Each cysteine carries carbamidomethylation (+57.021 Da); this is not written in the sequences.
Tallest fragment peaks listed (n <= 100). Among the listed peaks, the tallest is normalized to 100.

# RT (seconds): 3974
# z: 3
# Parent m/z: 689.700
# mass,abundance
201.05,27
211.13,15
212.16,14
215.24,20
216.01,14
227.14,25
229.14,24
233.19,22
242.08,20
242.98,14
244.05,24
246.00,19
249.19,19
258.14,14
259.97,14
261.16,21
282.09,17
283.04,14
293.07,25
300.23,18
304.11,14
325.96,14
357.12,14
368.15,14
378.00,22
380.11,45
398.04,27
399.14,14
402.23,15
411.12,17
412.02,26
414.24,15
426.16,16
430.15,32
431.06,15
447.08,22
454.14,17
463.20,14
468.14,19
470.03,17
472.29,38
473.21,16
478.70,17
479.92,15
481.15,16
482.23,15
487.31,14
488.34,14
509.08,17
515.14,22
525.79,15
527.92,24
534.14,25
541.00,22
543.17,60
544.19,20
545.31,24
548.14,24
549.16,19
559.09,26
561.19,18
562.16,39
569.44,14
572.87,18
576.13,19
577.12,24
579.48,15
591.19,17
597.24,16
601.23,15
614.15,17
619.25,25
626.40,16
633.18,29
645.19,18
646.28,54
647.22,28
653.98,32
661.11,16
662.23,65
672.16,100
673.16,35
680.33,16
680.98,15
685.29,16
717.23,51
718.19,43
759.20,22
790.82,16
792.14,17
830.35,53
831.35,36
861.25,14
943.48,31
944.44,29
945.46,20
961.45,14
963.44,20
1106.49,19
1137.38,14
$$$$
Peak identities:
646.28  y6
830.35  y8
717.23  y7
472.29  y9(2+)
831.35  y8 iso1
430.15  y4
943.48  y9
647.22  y6 iso1
619.25  b10(2+)
242.08  b2
246.00  y2
1106.49  y10
685.29  a6
Candidate peptides:
- QINDLEFTYIIATDLAAR | almost certain, 99%
Intensity explained: 18%
Protein match: DEAD-box ATP-dependent RNA helicase CshB (cshB, P54475)
Residues: 290-307
Order not shown by the fragments: Q1-I2, N3-T8, T13-D14, L15-A16, A17-R18

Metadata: Species of origin: Bacillus subtilis subsp. subtilis NCIB 3610 = ATCC 6051 = DSM 10. Conditions of this sample: strain: NCIB 3610; material: pellicle biofilm cells; time: 28 h. The digestion used trypsin. Fragmentation method: HCD. Fragments were measured at unit resolution, so match them within 0.5 m/z.